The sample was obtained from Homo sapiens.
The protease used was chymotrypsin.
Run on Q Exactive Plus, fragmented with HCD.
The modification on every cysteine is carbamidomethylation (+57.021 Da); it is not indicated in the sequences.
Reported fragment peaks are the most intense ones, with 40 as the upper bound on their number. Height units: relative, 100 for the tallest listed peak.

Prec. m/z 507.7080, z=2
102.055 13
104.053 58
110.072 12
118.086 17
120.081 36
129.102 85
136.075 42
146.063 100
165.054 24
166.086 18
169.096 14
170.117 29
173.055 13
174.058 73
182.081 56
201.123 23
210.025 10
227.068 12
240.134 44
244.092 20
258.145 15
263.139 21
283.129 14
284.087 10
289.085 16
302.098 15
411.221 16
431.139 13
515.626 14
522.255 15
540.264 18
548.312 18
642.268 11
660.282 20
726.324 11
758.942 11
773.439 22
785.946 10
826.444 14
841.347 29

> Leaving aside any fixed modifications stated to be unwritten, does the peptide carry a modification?
Yes, it is modified: acetylation on the N-terminus.

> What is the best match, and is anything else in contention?
[+42.0106]-MDGEEKTY, 0.99

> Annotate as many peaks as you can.
102.055 [immonium E] | 104.053 [immonium M] | 136.075 [immonium Y] | 146.063 [a1] | 173.055 [internal DG] | 174.058 [b1] | 182.081 [y1] | 240.134 [internal EK-18] | 258.145 [internal EK] | 283.129 [y2] | 284.087 [internal DGE-18] | 289.085 [b2] | 302.098 [internal DGE] | 411.221 [y3] | 431.139 [internal DGEE] | 522.255 [y4-18] | 540.264 [y4] | 726.324 [y6] | 841.347 [y7]

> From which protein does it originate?
Elongin-C (ELOC, Q15369), residues 1 to 8.

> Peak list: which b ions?
b1 and b2.